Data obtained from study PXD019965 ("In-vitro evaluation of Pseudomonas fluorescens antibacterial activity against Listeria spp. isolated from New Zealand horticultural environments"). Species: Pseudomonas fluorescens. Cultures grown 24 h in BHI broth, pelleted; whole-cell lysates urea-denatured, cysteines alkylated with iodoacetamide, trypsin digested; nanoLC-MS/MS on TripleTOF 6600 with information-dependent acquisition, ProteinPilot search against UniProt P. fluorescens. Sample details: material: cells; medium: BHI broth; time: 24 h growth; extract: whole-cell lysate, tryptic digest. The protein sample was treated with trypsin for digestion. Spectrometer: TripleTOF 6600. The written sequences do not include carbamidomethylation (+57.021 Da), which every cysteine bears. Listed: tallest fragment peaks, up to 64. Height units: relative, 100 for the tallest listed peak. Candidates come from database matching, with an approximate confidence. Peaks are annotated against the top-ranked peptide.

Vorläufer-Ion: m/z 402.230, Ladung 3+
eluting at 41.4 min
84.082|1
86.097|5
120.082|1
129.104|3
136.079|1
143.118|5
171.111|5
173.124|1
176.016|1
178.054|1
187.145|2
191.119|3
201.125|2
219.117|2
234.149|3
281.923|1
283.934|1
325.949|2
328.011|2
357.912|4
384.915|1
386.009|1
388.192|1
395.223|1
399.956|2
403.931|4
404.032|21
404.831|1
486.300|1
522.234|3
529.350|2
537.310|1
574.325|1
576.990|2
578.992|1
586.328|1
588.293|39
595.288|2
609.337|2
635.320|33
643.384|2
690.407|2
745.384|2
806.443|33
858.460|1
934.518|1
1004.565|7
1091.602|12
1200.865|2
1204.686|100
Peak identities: [(234.149, "y(2)"), (690.407, "y(6)"), (1004.565, "y(9)"), (1091.602, "y(10)"), (201.125, "b(2)"), (745.384, "b(7)"), (858.460, "b(8)"), (129.104, "y(1)-H2O"), (537.310, "y(10)-H2O²⁺"), (1204.686, "p"), (84.082, "imm K-NH3"), (86.097, "imm L/I")]
Best hit: LSADKTELISK (confidence 90%)
Mods: none; Theoretical neutral mass: 1203.6711 Da; Share of listed intensity explained: 42%; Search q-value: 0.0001; Protein match: UPF0434 protein Pfl01_4174 (Pfl01_4174, Q3K8J3); Location: 20-30; Measured neutral mass: 1203.668 Da; Order not shown by the fragments: A3-K5, T6-E7, S10-K11